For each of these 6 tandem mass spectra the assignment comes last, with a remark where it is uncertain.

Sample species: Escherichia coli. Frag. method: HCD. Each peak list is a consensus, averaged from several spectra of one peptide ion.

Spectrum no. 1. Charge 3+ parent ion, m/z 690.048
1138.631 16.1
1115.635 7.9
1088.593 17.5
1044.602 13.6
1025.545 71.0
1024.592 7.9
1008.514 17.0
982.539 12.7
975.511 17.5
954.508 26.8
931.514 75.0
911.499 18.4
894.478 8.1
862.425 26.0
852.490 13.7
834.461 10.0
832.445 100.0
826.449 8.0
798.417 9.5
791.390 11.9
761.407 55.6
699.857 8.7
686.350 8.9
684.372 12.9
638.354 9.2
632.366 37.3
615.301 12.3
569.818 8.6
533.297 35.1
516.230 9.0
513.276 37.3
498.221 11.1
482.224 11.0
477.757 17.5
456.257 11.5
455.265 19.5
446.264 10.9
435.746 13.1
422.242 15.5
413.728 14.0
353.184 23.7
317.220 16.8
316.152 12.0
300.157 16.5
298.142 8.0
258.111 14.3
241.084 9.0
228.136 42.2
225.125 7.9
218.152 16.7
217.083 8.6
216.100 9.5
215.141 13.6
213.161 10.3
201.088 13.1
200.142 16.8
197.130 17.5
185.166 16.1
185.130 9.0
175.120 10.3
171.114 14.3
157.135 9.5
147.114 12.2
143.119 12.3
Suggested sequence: (+42.01)-ALNLQDKQAIVAEVSEVAK
Confidence: low
Competing matches: ALNLQDK(+42.01)QAIVAEVSEVAK (low)
The site of the modification is ambiguous.
Assignments, taking the likeliest candidate: 147.114 is y1 | 218.152 is y2 | 317.220 is y3 | 446.264 is y4 | 533.297 is y5 | 632.366 is y6 | 761.407 is y7 | 832.445 is y8 | 931.514 is y9 | 1044.602 is y10 | 1115.635 is y11 | 200.142 is y2-H2O | 684.372 is p-NH3+++ | 298.142 is internal EVS-H2O | 300.157 is internal VAE | 316.152 is internal EVS

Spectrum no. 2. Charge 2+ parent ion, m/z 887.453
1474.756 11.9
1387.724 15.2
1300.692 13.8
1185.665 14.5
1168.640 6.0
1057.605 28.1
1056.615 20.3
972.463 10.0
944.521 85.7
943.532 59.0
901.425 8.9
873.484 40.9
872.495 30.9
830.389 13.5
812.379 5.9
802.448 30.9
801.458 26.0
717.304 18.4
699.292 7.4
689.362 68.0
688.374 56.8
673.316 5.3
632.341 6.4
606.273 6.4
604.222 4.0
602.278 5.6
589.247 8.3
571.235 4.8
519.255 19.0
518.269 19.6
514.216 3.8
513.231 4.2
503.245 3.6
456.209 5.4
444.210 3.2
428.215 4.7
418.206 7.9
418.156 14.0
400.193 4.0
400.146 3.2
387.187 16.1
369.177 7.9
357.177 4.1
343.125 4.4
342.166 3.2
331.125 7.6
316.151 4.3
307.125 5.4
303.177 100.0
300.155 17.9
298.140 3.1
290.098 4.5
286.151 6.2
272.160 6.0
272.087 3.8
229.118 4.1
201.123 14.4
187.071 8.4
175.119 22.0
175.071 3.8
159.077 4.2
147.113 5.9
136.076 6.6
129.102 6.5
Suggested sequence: ADISSDQIAAIGITN(+0.98)QR
Confidence: high
Modified residues: deamidation on N15
Theoretical neutral mass: 1772.8905 Da
Bond coverage: 15 of 16
Assignments: 175.119 is y1 | 303.177 is y2 | 418.206 is y3 | 519.255 is y4 | 632.341 is y5 | 689.362 is y6 | 802.448 is y7 | 873.484 is y8 | 944.521 is y9 | 1057.605 is y10 | 1185.665 is y11 | 1300.692 is y12 | 1387.724 is y13 | 1474.756 is y14 | 187.071 is b2 | 300.155 is b3 | 387.187 is b4 | 589.247 is b6 | 717.304 is b7 | 830.389 is b8 | 901.425 is b9 | 972.463 is b10 | 286.151 is y2-NH3 | 400.193 is y3-H2O | 1168.640 is y11-NH3 | 369.177 is b4-H2O | 456.209 is b5-H2O | 571.235 is b6-H2O | 699.292 is b7-H2O | 812.379 is b8-H2O | 159.077 is a2 | 272.160 is a3 | 175.071 is internal SS | 201.123 is internal IS | 229.118 is internal DI | 272.087 is internal SSD-H2O | 290.098 is internal SSD | 298.140 is internal DIS-H2O | 316.151 is internal DIS | 331.125 is internal SDQ | 357.177 is internal DQI | 418.156 is internal SSDQ | 428.215 is internal DQIA | 444.210 is internal SDQI

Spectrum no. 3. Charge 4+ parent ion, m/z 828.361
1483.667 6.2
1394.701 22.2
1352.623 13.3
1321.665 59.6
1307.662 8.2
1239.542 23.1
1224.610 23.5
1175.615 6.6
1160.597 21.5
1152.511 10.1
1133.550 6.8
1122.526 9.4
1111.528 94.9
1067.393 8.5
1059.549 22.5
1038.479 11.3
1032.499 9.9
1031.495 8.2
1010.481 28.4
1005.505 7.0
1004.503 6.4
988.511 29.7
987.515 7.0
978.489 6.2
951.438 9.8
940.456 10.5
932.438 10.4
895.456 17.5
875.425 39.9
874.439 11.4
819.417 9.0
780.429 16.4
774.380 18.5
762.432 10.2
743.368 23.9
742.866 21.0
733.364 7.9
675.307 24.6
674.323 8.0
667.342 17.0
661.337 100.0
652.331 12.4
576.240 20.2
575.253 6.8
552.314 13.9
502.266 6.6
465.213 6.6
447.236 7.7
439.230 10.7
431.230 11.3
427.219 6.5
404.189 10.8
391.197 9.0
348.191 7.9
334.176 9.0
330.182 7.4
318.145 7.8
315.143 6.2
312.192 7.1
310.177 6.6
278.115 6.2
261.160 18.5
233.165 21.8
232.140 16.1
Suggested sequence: AGWC(+57.02)ADYNEPTSFLNTMLSNSSMNTAHYK
Confidence: fairly high
Modified residues: carbamidomethylation on C4
Theoretical neutral mass: 3309.4165 Da
Bond coverage: 10 of 28
Assignments: 310.177 is y2 | 447.236 is y3 | 733.364 is y6 | 951.438 is y8 | 1152.511 is y10 | 1239.542 is y11 | 1352.623 is y12 | 1483.667 is y13 | 1122.526 is y20++ | 315.143 is b3 | 1067.393 is b9

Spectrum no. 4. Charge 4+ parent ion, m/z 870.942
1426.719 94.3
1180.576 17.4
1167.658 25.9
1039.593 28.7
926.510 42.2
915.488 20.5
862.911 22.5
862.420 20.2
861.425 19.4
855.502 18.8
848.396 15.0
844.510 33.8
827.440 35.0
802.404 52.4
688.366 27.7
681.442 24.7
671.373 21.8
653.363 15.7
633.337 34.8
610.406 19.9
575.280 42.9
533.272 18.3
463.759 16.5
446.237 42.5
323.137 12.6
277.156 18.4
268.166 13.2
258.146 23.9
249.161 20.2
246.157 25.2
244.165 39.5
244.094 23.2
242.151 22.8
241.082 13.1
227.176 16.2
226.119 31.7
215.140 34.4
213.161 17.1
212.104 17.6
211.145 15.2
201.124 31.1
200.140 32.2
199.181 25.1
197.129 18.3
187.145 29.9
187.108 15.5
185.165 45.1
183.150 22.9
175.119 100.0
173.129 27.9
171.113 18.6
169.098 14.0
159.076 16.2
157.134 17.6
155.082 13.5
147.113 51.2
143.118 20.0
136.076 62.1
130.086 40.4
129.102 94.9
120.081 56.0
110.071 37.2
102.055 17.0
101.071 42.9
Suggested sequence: AKN(+0.98)ALATIAQAQEESLGDNKPADDLLNLEGVDR
Confidence: fairly high
Modified residues: deamidation on N3
Theoretical neutral mass: 3479.7380 Da
Bond coverage: 10 of 32
Assignments: 175.119 is y1 | 446.237 is y4 | 575.280 is y5 | 688.366 is y6 | 802.404 is y7 | 915.488 is y8 | 1426.719 is y13 | 200.140 is b2 | 671.373 is b7 | 855.502 is b9 | 277.156 is b6-NH3++ | 653.363 is b7-H2O | 258.146 is internal SLG | 101.071 is immonium Q | 102.055 is immonium E

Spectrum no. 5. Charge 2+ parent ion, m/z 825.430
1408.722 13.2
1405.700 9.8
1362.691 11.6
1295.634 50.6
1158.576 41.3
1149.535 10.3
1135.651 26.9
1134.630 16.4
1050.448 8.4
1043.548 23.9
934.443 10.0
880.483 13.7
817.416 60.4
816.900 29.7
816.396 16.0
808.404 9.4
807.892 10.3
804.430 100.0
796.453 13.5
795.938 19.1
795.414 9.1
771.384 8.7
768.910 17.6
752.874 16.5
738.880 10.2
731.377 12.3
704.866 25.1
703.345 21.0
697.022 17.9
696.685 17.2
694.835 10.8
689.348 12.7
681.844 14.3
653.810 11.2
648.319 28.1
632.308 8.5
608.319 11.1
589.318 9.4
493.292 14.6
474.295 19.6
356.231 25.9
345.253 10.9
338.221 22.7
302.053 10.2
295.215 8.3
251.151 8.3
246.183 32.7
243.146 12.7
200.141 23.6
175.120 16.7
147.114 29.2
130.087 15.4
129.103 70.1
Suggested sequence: (+42.01)-AKLHDYYKDEVVK
Confidence: high
Modified residues: acetylation on the N-terminus
Theoretical neutral mass: 1648.8461 Da
Bond coverage: 11 of 12
Assignments: 147.114 is y1 | 246.183 is y2 | 345.253 is y3 | 474.295 is y4 | 589.318 is y5 | 880.483 is y7 | 1043.548 is y8 | 1158.576 is y9 | 1295.634 is y10 | 648.319 is y10++ | 1408.722 is y11 | 704.866 is y11++ | 768.910 is y12++ | 129.103 is y1-H2O | 130.087 is y1-NH3

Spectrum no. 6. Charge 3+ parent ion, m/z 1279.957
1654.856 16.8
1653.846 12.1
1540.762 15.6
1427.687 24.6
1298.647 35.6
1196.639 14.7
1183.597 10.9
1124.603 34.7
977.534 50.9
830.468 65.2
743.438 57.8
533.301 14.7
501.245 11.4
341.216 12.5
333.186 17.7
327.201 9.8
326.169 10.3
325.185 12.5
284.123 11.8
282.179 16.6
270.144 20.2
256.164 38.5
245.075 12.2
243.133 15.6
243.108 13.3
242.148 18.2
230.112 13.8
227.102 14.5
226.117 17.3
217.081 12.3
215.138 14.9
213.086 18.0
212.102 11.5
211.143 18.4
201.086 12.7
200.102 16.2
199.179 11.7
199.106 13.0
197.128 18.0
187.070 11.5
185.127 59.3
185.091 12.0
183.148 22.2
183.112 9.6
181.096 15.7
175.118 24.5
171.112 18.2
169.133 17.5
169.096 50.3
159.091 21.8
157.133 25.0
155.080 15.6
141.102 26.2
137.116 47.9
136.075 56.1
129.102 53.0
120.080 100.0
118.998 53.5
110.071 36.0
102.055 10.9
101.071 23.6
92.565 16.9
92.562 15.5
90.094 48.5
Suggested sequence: ALAMGGIFGGEHSGVNDETQNVLLECAFFSPLSITGR
Confidence: fairly high
Modified residues: none
Theoretical neutral mass: 3836.8502 Da
Bond coverage: 14 of 36
Assignments: 175.118 is y1 | 333.186 is y3 | 533.301 is y5 | 743.438 is y7 | 830.468 is y8 | 977.534 is y9 | 1124.603 is y10 | 1298.647 is y12 | 1427.687 is y13 | 1540.762 is y14 | 1653.846 is y15 | 185.127 is b2 | 256.164 is b3 | 501.245 is b6 | 157.133 is a2 | 171.112 is internal GI | 183.148 is internal PL-CO | 185.091 is internal SP | 187.070 is internal GE | 197.128 is internal IT-H2O | 211.143 is internal PL | 212.102 is internal TQ-H2O | 215.138 is internal IT | 217.081 is internal DE-CO | 230.112 is internal TQ | 243.108 is internal QN | 243.133 is internal LE | 245.075 is internal DE | 327.201 is internal NVL | 101.071 is immonium Q | 102.055 is immonium E | 110.071 is immonium H | 120.080 is immonium F | 1654.856 is y15 iso1